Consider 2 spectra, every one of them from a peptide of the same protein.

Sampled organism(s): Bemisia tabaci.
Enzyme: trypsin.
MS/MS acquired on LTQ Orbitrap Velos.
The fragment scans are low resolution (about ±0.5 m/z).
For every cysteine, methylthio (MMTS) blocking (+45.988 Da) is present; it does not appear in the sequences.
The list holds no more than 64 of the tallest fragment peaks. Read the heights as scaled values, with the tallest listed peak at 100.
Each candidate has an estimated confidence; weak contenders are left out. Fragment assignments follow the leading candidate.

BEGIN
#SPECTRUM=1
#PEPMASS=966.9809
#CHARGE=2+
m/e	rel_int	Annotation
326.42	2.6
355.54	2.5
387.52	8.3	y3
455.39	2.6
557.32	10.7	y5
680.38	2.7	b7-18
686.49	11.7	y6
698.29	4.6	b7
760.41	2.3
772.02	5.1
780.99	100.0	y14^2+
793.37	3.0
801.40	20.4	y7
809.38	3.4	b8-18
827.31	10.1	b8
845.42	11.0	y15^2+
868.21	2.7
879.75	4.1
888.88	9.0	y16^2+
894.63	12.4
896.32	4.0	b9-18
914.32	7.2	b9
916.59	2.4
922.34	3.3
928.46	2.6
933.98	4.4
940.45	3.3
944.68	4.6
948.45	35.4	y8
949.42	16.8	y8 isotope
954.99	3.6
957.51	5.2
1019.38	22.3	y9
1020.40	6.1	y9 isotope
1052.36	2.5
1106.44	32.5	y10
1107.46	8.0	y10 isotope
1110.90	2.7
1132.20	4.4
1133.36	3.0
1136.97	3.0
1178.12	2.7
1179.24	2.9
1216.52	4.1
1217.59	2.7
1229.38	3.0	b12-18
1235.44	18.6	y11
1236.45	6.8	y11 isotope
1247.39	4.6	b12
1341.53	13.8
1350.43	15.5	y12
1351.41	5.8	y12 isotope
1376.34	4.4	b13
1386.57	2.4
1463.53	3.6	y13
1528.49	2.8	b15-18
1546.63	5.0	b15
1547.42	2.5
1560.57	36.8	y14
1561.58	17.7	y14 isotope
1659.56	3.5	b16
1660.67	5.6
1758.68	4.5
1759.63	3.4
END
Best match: GVSEPLDESAFDEGLIVR
Assignment confidence: confident, 99%

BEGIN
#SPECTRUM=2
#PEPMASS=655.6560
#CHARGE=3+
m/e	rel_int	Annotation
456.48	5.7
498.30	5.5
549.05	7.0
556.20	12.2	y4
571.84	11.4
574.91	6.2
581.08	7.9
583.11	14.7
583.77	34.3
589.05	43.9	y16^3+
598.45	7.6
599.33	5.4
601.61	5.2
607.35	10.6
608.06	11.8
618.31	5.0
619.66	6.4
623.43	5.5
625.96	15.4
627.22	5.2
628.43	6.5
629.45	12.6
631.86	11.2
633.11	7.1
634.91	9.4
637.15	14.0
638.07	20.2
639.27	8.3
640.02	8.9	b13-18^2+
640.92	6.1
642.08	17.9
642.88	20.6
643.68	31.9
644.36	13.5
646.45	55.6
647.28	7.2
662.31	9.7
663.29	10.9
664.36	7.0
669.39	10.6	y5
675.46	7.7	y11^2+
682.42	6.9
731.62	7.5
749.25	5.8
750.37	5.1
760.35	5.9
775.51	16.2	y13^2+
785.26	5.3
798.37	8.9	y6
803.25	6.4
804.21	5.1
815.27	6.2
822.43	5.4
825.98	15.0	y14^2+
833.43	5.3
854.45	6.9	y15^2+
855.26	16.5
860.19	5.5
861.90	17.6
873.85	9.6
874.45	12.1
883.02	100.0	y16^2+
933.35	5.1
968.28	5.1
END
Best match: AEGGTSLHDGEIEIMLHR
Assignment confidence: confident, 99%

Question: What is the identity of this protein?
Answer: Alpha-mannosidase (BEMITA_LOCUS11666, A0A7S5LK38).

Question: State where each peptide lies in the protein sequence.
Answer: AEGGTSLHDGEIEIMLHR (779-796), GVSEPLDESAFDEGLIVR (805-822).

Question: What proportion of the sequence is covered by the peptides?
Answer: The peptides cover 36 of the 1000 residues, i.e. 4%.